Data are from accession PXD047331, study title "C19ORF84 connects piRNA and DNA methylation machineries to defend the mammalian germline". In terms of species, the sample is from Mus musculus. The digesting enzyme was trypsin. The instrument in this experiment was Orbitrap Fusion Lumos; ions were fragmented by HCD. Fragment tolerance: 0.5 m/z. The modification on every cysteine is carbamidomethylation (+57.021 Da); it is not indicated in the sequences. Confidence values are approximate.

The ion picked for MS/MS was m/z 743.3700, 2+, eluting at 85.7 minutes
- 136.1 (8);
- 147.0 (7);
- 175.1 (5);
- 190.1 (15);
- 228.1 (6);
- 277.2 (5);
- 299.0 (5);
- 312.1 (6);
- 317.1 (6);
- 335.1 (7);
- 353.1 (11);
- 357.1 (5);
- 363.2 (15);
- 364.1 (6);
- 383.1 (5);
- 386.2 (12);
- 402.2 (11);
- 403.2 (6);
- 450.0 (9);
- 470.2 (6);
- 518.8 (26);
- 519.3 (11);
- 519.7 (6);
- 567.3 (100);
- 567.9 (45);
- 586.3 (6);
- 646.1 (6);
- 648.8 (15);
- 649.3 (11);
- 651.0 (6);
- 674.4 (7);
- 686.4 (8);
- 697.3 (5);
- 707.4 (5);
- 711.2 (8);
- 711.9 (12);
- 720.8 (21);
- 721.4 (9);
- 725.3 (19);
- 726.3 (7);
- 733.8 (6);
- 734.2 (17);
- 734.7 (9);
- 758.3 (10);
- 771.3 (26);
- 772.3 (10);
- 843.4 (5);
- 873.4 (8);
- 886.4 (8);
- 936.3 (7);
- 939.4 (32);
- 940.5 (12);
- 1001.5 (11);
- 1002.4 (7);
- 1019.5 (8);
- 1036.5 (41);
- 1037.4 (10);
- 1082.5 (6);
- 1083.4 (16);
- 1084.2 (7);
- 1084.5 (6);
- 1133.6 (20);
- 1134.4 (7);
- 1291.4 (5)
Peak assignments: 175.1: y1; 312.1: y2; 674.4: y6; 771.3: y7; 386.2: y7^2+; 939.4: y9; 470.2: y9^2+; 1036.5: y10; 518.8: y10^2+; 1133.6: y11; 567.3: y11^2+; 648.8: y12^2+; 190.1: b1; 353.1: b2; 450.0: b3; 1019.5: y10-NH3; 335.1: b2-H2O; 697.3: b6-H2O; 734.2: precursor-H2O^2+; 136.1: imm Y; 772.3: y7 isotope; 940.5: y9 isotope; 1037.4: y10 isotope; 1134.4: y11 isotope
ID: [+42.0106]-M[+15.9949]YPPPAPPPAPHR (99%)
Elemental formula: C69H100N18O17S; Error: +1.3 ppm; Matched intensity: 53%; Cleavages seen: 8 of 12; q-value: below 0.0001; Neutral mass: 1484.725 Da